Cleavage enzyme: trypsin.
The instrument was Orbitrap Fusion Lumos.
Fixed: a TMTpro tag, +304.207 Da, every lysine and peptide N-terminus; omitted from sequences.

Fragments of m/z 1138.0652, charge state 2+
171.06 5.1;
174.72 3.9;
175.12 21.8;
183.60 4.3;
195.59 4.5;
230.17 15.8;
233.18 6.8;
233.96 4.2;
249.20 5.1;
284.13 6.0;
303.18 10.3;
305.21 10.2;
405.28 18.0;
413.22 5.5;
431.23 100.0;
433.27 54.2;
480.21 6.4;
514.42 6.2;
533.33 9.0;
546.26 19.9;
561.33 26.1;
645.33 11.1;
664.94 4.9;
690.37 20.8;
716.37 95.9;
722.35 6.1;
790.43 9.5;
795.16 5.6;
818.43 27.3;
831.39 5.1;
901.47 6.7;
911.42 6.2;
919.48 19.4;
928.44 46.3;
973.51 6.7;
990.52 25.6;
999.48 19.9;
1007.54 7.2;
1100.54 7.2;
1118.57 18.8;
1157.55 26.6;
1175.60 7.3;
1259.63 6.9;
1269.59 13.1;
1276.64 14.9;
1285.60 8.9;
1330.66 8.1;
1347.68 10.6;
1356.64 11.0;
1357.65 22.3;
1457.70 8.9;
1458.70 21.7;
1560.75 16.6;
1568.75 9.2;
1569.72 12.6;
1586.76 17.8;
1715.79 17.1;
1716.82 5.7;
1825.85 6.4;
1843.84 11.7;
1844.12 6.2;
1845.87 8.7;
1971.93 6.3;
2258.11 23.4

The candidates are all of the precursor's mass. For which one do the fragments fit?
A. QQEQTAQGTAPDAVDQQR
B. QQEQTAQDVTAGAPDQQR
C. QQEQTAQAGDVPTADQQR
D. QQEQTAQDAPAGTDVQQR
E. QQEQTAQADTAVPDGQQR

QQEQTAQGTAPDAVDQQR, labeled A.

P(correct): 99%
Fragment annotation:
y1: 175.12
y2: 303.18
y3: 431.23
y4: 546.26
y5: 645.33
y6: 716.37
y7: 831.39
y8: 928.44
y9: 999.48
y10: 1100.54
y11: 1157.55
y12: 1285.60
y13: 1356.64
y14: 1457.70
b1: 433.27
b2: 561.33
b3: 690.37
b4: 818.43
b5: 919.48
b6: 990.52
b7: 1118.57
b8: 1175.60
b9: 1276.64
b10: 1347.68
y3-H2O: 413.22
y8-NH3: 911.42
b5-H2O: 901.47
a1: 405.28
a2: 533.33
a4: 790.43
int APD: 284.13
cleaved tag: 305.21